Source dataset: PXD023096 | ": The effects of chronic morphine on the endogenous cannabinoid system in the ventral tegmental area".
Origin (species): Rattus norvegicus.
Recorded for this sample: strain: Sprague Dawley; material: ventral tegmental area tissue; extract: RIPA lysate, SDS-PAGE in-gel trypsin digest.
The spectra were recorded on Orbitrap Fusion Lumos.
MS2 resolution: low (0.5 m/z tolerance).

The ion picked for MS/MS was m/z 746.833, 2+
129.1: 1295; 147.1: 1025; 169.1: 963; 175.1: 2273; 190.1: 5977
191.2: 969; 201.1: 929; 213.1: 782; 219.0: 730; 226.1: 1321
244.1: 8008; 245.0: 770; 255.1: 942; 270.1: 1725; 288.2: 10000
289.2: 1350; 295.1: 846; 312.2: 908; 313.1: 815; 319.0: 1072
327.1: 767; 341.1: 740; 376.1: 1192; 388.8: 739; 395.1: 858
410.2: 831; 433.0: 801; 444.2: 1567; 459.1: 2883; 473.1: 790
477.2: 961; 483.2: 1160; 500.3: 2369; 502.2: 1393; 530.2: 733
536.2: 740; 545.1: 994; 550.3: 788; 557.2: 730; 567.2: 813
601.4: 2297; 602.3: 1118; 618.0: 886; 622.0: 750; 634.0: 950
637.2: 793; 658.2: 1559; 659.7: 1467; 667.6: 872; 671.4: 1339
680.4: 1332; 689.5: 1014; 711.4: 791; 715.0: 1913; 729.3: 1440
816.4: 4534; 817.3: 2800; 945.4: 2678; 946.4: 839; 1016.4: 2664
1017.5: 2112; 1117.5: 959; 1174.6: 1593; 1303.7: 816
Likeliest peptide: [+42.0106]-M[+15.9949]EGTAESQTPDLR, 0.99
PTMs: acetylation on the N-terminus and oxidation on M1
Theoretical neutral mass: 1491.6511 Da
Matched intensity: 55%
Cleavages seen: 11 of 12
Protein match: Leucine rich adaptor protein 1 (Lurap1, D4A8G3)
Taxon: Rattus norvegicus
Peak assignments:
mz,ion
175.1,y(1)
190.1,b(1)
270.1,y(2)-H2O
288.2,y(2)
319.0,b(2)
376.1,b(3)
459.1,b(4)-H2O
477.2,b(4)
483.2,y(4)-NH3
500.3,y(4)
530.2,b(5)-H2O
550.3,y(10)-H2O^2
601.4,y(5)
602.3,y(5)+i
711.4,y(6)-H2O
729.3,y(6)
816.4,y(7)
817.3,y(7)+i
945.4,y(8)
946.4,y(8)+i
1016.4,y(9)
1017.5,y(9)+i
1117.5,y(10)
1174.6,y(11)
1303.7,y(12)